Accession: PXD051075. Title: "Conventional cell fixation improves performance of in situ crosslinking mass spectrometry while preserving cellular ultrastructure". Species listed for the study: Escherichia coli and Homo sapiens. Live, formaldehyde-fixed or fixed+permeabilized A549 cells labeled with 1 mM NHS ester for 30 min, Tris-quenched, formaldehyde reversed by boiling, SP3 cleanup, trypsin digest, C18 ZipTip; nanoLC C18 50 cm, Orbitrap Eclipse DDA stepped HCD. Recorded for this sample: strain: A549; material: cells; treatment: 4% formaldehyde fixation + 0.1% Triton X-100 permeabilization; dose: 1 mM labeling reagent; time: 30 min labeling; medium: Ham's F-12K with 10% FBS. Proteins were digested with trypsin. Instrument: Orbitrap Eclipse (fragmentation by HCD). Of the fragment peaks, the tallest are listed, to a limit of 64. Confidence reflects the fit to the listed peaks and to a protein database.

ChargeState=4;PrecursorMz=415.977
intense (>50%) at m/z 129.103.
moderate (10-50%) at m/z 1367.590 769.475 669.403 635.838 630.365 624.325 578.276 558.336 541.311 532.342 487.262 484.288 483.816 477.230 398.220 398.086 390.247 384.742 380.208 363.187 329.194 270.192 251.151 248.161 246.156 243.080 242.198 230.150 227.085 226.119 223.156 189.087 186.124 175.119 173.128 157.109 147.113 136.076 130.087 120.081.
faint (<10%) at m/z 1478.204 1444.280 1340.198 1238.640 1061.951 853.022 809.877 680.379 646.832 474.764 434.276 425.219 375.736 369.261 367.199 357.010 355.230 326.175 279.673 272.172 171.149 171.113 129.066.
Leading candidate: RIVDGKVVSETNDTK
P(correct): 0.99
Formula: C69H121N21O26
Monoisotopic mass: 1659.8792 Da
Matched intensity: 41%
Organism: Homo sapiens
Labelled peaks: 129.103 -> y1-H2O, 130.087 -> y1-NH3, 147.113 -> y1, 230.150 -> y2-H2O, 242.198 -> a2, 248.161 -> y2, 270.192 -> b2, 363.187 -> y3, 369.261 -> b3, 375.736 -> b7-H2O^2, 384.742 -> b7^2, 434.276 -> b8^2, 477.230 -> y4, 484.288 -> b4, 541.311 -> b5, 578.276 -> y5, 669.403 -> b6